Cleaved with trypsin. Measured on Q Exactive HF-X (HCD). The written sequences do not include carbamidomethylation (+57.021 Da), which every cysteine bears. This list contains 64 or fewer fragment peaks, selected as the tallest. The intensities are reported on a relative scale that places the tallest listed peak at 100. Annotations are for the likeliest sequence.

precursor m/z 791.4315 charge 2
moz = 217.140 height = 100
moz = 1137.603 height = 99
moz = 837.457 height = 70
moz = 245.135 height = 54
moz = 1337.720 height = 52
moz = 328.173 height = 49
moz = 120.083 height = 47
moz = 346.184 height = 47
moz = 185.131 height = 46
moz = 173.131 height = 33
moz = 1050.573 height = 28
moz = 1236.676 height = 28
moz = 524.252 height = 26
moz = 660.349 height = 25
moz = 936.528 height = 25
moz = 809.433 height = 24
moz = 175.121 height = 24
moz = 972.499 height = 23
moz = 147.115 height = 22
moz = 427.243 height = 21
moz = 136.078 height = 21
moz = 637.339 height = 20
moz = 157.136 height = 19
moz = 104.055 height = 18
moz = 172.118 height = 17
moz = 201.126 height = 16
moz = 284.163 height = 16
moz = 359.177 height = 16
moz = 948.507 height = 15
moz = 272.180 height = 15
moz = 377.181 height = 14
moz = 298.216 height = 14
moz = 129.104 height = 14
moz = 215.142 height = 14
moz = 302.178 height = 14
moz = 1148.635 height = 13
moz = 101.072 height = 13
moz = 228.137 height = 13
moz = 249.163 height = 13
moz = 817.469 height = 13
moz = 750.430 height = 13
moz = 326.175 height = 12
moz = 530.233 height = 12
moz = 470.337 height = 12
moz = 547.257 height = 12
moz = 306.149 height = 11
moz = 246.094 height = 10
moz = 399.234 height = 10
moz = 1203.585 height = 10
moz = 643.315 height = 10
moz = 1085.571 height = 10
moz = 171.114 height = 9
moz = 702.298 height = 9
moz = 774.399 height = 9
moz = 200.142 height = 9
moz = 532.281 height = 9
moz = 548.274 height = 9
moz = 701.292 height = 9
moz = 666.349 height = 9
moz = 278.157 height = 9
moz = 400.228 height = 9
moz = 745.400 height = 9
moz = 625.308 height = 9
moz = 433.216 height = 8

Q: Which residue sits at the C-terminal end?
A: Residue: arginine (R).

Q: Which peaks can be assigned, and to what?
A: imm. M (104.055) | imm. F (120.083) | int. TV-CO (173.131) | y1 (175.121) | int. TV (201.126) | int. IT (215.142) | a2 (217.140) | b2 (245.135) | b3-H2O (328.173) | b3 (346.184) | y3 (377.181) | b4-H2O (427.243) | y4 (524.252) | b5 (532.281) | y5 (637.339) | b7 (745.400) | y6 (750.430) | y7 (837.457) | y8 (936.528) | y9 (1050.573) | y10 (1137.603) | y11 (1236.676) | y12 (1337.720)

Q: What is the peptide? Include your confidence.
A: MITVSNVSLLFSDR, probability 99%